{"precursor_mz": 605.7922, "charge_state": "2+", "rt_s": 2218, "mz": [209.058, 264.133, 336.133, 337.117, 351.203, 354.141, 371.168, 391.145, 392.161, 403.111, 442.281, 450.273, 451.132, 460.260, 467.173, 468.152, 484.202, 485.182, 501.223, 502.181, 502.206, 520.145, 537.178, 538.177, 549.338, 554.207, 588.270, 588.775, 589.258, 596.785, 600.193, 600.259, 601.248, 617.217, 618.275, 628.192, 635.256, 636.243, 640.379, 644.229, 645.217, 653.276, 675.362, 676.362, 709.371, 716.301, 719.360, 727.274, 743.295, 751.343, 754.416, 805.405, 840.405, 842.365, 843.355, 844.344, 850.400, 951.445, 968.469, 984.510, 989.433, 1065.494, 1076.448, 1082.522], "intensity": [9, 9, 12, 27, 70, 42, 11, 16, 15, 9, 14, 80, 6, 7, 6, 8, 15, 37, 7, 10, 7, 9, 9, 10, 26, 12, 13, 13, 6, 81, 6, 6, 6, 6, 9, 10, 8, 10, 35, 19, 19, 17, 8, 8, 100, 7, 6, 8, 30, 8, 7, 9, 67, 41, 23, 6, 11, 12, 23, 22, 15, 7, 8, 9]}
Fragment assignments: 351.203 [y3 +FGK], 450.273 [y4 +V], 549.338 [y5 +V], 709.371 [y6 +C(cam)], 840.405 [y7 +M], 968.469 [y8 +Q], 1082.522 [y9 +N], 371.168 [b3 +QNQ], 502.206 [b4 +M], 951.445 [y8-17], 1065.494 [y9-17], 354.141 [b3-17], 484.202 [b4-18], 485.182 [b4-17], 644.229 [b5-18], 645.217 [b5-17], 743.295 [b6-18], 842.365 [b7-18], 843.355 [b7-17], 989.433 [b8-18], 596.785 [precursor-18^2+], 391.145 [int. MC(cam)V]
Ranked matches: {"QNQMC(cam)VVFGK": 0.99}
Monoisotopic mass: 1209.5634 Da | Bond coverage: 7 of 9 | Neutral mass: 1209.570 Da

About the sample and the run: The sample under study is from Adineta vaga. Conditions of this sample: material: whole animal soluble protein extract. Protein digestion was performed with trypsin. Run on timsTOF Pro.